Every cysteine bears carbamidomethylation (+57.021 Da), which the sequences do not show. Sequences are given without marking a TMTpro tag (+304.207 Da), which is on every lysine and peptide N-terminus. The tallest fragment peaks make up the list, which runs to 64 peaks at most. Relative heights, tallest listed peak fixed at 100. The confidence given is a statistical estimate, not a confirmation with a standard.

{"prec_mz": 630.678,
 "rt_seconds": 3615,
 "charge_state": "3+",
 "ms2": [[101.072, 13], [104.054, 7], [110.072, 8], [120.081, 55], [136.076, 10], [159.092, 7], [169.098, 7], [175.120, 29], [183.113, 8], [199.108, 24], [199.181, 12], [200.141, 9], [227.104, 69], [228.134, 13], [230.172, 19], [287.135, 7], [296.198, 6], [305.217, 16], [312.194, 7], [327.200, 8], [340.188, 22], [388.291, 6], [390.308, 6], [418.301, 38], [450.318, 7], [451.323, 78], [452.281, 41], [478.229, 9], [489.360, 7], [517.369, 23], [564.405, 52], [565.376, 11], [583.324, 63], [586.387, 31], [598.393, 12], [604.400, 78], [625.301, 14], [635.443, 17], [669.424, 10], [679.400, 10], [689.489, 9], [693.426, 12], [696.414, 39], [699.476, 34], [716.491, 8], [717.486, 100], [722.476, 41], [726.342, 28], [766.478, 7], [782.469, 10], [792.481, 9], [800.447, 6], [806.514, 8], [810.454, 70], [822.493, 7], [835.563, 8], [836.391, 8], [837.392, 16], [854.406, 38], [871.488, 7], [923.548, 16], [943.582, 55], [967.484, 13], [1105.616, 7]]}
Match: FMINLLQTFSSER (confident)
Formula: C79[13C]7H137N19[15N]2O24S; Matched intensity: 34%; Bonds covered: 10 of 12; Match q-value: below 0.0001; Neutral mass: 1889.012 Da; Order taken from the database: S10-E12
Identified fragments: 175.120 y1, 478.229 y4, 625.301 y5, 726.342 y6, 854.406 y7, 967.484 y8, 452.281 b1, 583.324 b2, 696.414 b3, 810.454 b4, 923.548 b5, 287.135 y2-NH3, 836.391 y7-H2O, 837.392 y7-NH3, 101.072 Imm-Q, 104.054 Imm-M, 120.081 Imm-F, 305.217 intact tag
Another precursor seems to contribute: LVSIPELLSAIK (3+, m/z 631.08): 451.323 y1, 517.369 b2, 564.405 y2, 604.400 b3, 635.443 y3, 717.486 b4, 722.476 y4, 835.563 y5, 943.582 b6

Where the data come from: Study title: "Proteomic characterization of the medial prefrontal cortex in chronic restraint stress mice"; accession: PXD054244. Source organism: Mus musculus. Experimental condition: material: medial prefrontal cortex. The protein sample was treated with trypsin for digestion. Instrument used: Orbitrap Fusion Lumos.